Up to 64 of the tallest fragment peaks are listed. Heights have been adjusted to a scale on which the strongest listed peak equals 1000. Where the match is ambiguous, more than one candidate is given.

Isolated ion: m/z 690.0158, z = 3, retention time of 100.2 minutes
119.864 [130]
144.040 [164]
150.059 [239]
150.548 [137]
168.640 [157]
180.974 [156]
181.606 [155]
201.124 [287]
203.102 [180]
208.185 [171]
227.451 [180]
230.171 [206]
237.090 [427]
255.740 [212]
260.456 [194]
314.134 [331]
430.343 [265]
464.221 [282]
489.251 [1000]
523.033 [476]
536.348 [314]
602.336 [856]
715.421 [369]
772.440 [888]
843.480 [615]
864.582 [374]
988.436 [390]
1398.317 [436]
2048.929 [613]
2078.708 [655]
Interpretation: (tmt)-GSDILGAVTETVSDIGSSM, good
Modifications: a TMT 6/10/11-plex tag on the N-terminus
Calculated monoisotopic mass: 2067.0245 Da
Precursor mass error: +0.5 ppm
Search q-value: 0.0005
Observed mass: 2067.026 Da
Cleavage: one end was not made by the enzyme
Residues whose order the peaks leave open: G1-D3, V8-S17
Marked peaks:
b3	489.25
b6	772.44
b4	602.34
b7	843.48
y2	237.09
b5	715.42
int VT	201.12
y1	150.06
cleaved tag	230.17

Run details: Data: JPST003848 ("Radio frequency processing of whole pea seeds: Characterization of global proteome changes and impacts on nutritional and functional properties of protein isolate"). The sample under study is from Lathyrus oleraceus subsp. oleraceus. Experimental condition: material: seed protein isolate. Proteins were proteolysed with trypsin. Analysis was carried out on Q Exactive.